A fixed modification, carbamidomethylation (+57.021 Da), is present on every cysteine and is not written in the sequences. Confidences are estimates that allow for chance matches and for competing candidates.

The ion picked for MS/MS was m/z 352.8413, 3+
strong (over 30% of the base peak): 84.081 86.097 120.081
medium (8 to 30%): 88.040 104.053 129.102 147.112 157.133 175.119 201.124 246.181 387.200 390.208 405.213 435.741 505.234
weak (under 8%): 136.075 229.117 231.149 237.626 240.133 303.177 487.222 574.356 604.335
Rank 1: KEFFDSQR - 0.99
Modified residues: none
Molecular formula: C47H69N13O15
Precursor mass error: -1.5 ppm
Matched intensity: 60%
Cleavages seen: 5 of 7
Organism: Pseudomonas putida
Neutral mass: 1055.502 Da
Order not fixed by the main ion series: K1-F3
Annotated peaks: y1 (175.12); y2 (303.18); y3 (390.21); y4 (505.23); b3 (405.21); y4-H2O (487.22); b2-H2O (240.13); b3-H2O (387.20); imm. K-NH3 (84.08); imm. D (88.04); imm. F (120.08)

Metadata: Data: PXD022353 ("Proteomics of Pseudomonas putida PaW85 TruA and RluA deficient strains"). Organism(s): Pseudomonas putida KT2440. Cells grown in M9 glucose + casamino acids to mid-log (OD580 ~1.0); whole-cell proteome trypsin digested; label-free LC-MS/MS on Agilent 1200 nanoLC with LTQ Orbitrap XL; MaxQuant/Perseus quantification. The digestion used trypsin. MS/MS acquired on LTQ Orbitrap XL.